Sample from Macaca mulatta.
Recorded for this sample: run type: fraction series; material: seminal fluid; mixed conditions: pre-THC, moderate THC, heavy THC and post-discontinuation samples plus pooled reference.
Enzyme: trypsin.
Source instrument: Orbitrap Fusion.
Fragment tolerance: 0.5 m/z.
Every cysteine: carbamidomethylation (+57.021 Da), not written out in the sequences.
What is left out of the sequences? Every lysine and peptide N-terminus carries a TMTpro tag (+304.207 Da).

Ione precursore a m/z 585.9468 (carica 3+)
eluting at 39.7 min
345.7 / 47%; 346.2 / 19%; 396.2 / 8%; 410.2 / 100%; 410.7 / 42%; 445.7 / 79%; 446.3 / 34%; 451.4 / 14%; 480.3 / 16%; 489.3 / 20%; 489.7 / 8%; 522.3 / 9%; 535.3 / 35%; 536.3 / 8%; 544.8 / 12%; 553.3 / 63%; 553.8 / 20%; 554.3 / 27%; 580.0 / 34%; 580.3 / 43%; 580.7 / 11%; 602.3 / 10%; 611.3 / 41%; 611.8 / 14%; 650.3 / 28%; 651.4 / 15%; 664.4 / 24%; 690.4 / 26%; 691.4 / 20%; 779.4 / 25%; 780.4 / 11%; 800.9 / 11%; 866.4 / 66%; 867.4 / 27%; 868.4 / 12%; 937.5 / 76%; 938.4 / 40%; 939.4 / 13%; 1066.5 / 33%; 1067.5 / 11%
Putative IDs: {"TFHEASEDCISR": 0.99}
PTMs: only the fixed ones
Bond coverage: 7 of 11
Order not shown by the fragments: T1-F2, C9-R12
Marked peaks: 345.7 [b3^2]; 410.2 [b4^2]; 445.7 [b5^2]; 480.3 [b6-H2O^2]; 489.3 [b6^2]; 535.3 [y4]; 536.3 [y4 iso1]; 544.8 [b7-H2O^2]; 553.3 [b2]; 553.8 [b7^2]; 580.3 [precursor-H2O^3]; 602.3 [y10^2 or b8-H2O^2]; 611.3 [b8^2]; 650.3 [y5]; 651.4 [y5 iso1]; 690.4 [b3]; 779.4 [y6]; 780.4 [y6 iso1]; 866.4 [y7]; 867.4 [y7 iso1]; 937.5 [y8]; 938.4 [y8 iso1]; 1066.5 [y9]; 1067.5 [y9 iso1]